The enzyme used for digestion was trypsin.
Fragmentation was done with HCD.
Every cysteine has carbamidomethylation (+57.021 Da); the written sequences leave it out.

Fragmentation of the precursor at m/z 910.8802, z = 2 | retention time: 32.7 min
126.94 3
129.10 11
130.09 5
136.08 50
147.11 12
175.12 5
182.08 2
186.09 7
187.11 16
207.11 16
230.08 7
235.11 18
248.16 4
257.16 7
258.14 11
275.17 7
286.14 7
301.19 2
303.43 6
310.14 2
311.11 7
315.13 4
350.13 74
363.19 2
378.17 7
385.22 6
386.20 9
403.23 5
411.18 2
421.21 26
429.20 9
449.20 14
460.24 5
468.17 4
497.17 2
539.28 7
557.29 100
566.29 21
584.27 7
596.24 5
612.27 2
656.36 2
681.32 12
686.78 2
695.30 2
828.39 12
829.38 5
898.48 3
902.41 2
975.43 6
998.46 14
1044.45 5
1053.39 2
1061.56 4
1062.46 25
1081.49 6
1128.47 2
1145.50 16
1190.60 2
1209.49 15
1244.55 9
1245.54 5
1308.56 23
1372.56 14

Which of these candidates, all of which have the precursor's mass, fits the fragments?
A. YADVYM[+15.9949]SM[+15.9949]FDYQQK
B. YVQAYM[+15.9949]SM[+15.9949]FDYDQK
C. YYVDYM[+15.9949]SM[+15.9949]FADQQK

Pick A, YADVYM[+15.9949]SM[+15.9949]FDYQQK.

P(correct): 0.99
Annotation: y1-H2O (129.10), y1-NH3 (130.09), immonium Y (136.08), y1 (147.11), a2 (207.11), b2 (235.11), y2-H2O (257.16), y2-NH3 (258.14), y2 (275.17), int(ADV) (286.14), int(YM[+15.9949]) (311.11), b3 (350.13), int(DVY) (378.17), y3-H2O (385.22), y3-NH3 (386.20), y3 (403.23), a4 (421.21), b4 (449.20), int(SM[+15.9949]FD) (497.17), y4 (566.29), a5 (584.27), y9-H2O^2 (596.24), b5 (612.27), y5 (681.32), y10^2 (686.78), b6-CH4SO (695.30), y6 (828.39), y7 (975.43), y8-CH4SO (998.46), y8-H2O (1044.45), y8 (1062.46), y9-CH4SO (1145.50), y9 (1209.49), y10-CH4SO (1308.56), y10 (1372.56)